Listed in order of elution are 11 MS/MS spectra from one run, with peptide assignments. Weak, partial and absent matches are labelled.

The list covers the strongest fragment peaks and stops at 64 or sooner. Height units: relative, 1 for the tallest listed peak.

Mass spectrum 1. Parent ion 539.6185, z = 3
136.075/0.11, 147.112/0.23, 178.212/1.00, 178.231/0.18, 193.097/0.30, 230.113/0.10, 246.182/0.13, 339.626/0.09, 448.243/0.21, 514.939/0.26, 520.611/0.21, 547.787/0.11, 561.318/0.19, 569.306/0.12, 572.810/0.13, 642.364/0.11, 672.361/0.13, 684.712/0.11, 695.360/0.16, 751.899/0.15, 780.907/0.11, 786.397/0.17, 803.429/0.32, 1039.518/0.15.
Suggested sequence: GYK[+114.0429]HTLNQIDSVK
Match confidence: 90%
Other possibilities: -
Bonds covered: 6 of 12
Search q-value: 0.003
From protein: Alpha-2-HS-glycoprotein (AHSG, P12763)
Protein positions: 55-67
Neutral mass: 1615.834 Da
Peak annotations: immonium Y 136.075, y1 147.112, a2 193.097, y2 246.182, y4 448.243, y12+++ 520.611, y5 561.318, y10-NH3++ 569.306, y6-NH3 672.361, y7-NH3 786.397, y7 803.429

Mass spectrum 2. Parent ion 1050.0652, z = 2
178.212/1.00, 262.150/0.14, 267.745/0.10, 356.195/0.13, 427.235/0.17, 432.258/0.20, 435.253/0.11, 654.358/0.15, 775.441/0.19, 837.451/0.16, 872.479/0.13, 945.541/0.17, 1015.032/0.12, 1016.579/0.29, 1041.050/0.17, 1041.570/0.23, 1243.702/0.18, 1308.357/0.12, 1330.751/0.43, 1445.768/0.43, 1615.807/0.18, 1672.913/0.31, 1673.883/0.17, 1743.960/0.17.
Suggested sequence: not identified
Neutral mass: 2098.116 Da

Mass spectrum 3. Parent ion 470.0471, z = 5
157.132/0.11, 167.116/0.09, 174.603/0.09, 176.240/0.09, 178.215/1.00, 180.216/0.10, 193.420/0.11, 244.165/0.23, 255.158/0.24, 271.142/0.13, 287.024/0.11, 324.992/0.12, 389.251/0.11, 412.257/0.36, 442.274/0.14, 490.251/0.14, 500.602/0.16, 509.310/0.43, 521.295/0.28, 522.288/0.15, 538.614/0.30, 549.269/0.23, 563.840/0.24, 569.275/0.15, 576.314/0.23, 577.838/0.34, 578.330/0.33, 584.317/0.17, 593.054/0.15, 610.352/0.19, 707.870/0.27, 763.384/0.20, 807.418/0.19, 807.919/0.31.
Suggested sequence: unidentified
Neutral mass: 2345.199 Da

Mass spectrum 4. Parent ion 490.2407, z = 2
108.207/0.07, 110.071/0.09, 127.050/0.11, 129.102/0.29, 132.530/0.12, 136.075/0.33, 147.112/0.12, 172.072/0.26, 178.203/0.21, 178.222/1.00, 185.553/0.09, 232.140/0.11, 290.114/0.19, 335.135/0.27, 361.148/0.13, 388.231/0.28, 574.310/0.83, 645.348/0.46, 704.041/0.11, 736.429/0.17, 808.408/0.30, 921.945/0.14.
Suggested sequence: no reliable match
Neutral mass: 978.467 Da

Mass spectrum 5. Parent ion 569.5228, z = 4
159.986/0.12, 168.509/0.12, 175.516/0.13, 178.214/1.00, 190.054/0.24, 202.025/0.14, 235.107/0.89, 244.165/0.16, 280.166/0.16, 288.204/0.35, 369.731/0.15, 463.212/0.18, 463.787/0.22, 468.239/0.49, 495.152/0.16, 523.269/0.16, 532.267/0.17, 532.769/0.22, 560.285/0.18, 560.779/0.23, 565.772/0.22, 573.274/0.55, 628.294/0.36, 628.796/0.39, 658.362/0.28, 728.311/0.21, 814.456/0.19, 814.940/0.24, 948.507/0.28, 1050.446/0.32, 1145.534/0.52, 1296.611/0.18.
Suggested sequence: not identified
Neutral mass: 2274.062 Da

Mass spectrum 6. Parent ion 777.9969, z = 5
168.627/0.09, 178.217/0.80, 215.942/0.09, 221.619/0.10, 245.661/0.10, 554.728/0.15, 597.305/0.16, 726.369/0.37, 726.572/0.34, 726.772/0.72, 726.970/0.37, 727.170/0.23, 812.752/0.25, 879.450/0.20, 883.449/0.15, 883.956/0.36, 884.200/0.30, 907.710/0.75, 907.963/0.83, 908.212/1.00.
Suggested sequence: unidentified
Neutral mass: 3884.948 Da

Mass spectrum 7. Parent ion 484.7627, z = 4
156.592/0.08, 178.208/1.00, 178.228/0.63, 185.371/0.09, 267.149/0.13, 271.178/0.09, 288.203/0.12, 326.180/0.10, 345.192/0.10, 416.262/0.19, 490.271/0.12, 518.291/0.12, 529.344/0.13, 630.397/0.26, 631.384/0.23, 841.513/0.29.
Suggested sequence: C[+57.0215]EKGDKLRLFC[+57.0215]LQLR
Match confidence: 90%
Other possibilities: -
Bonds covered: 4 of 14
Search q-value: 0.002
From protein: Myeloid cell nuclear differentiation antigen (MNDA, P41218)
Protein positions: 361-375
Neutral mass: 1935.022 Da
Peak annotations: y2-NH3 271.178, y2 288.203, y5++ 345.192, y3 416.262, y4 529.344

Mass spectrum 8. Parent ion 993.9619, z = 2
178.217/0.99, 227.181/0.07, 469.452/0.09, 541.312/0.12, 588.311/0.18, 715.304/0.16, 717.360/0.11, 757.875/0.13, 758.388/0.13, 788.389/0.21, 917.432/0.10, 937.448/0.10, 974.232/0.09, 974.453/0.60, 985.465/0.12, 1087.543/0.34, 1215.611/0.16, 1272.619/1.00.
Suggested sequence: unidentified
Neutral mass: 1985.909 Da

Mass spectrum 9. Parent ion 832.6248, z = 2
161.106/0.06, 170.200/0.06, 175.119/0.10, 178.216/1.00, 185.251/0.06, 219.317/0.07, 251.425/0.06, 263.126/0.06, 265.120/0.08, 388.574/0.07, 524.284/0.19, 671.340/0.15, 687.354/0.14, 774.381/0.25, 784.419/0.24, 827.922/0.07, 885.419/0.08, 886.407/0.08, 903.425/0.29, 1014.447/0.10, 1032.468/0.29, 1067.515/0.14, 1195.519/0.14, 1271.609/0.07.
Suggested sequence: no reliable match
Neutral mass: 1663.235 Da

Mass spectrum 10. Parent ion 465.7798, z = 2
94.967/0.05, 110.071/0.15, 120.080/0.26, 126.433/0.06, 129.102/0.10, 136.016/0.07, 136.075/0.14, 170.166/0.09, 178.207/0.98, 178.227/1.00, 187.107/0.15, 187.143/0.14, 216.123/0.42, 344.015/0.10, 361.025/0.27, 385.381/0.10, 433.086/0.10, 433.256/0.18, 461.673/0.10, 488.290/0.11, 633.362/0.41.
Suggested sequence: no confident match
Neutral mass: 929.545 Da

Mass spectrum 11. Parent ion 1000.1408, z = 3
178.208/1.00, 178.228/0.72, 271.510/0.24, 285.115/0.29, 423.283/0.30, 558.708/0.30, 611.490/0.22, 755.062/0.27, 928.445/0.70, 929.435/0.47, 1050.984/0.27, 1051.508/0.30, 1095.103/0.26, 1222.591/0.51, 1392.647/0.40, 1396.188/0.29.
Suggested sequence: GFIFSKSMNESMK[+114.0429]NQKEFM[+15.9949]LMNAR
Match confidence: 25%
Other possibilities: GFIFSKSMNESMK[+114.0429]NQKEFMLM[+15.9949]NAR 15%; GFIFSKSMNESM[+15.9949]K[+114.0429]NQKEFMLMNAR 10%; GFIFSKSMNESMKNQK[+114.0429]EFM[+15.9949]LMNAR 10%
Neutral mass: 2997.401 Da
Peak annotations, assuming the first: y14++ 929.435, b17++ 1050.984

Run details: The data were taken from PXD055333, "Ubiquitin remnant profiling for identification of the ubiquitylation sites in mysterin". The analysed material came from Homo sapiens. The protease here was trypsin. Measured on Orbitrap Fusion Lumos (HCD).